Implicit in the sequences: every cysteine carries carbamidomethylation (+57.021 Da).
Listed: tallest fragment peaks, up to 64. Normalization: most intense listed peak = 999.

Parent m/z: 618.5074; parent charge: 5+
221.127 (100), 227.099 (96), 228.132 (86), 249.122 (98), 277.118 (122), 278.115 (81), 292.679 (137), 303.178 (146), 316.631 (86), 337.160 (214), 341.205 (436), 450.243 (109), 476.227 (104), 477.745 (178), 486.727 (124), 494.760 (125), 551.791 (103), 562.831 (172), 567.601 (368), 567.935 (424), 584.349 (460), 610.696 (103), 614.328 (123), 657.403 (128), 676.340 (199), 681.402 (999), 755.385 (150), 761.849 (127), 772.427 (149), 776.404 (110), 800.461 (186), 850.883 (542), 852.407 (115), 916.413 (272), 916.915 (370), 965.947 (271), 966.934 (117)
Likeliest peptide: AHQLVEAGHRHDAYDMVVNYTPPALQR - 90%
Modified residues: none
Calculated mass: 3087.5097 Da
Matched intensity: 65%
Backbone bonds with an ion: 9 of 26
Source protein: Iron-containing redox enzyme family protein (NITMOv2_2372, A0A0K2GDV4)
Protein positions: 193-219
Protein's organism: Nitrospira moscoviensis
Neutral mass: 3087.501 Da
Peak identities:
221.127 100 n/a
227.099 96 n/a
228.132 86 n/a
249.122 98 n/a
277.118 122 n/a
278.115 81 int. NY
292.679 137 y5++
303.178 146 y2
316.631 86 n/a
337.160 214 b3
341.205 436 y6++
450.243 109 b4
476.227 104 n/a
477.745 178 n/a
486.727 124 n/a
494.760 125 n/a
551.791 103 n/a
562.831 172 n/a
567.601 368 b15+++
567.935 424 b15+++ iso1
584.349 460 y5
610.696 103 n/a
614.328 123 n/a
657.403 128 n/a
676.340 199 b12++
681.402 999 y6
755.385 150 n/a
761.849 127 n/a
772.427 149 n/a
776.404 110 n/a
800.461 186 n/a
850.883 542 b15++
852.407 115 n/a
916.413 272 b16++
916.915 370 b16++ iso1
965.947 271 b17++
966.934 117 n/a

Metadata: Species: Nitrospira moscoviensis. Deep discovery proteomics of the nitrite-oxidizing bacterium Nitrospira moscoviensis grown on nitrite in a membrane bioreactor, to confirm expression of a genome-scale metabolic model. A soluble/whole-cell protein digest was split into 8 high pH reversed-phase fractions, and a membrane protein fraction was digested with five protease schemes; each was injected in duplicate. Conditions of this sample: run type: fraction series; strain: M-1; genome: NZ_CP011801.1; material: cells; medium: NOB mineral salts medium with nitrite; setting: membrane bioreactor, steady state; extract: soluble protein fraction, high pH reversed-phase fractionated; fraction: high pH fraction 6. The enzyme used for digestion was trypsin. The measurements were made on Q Exactive.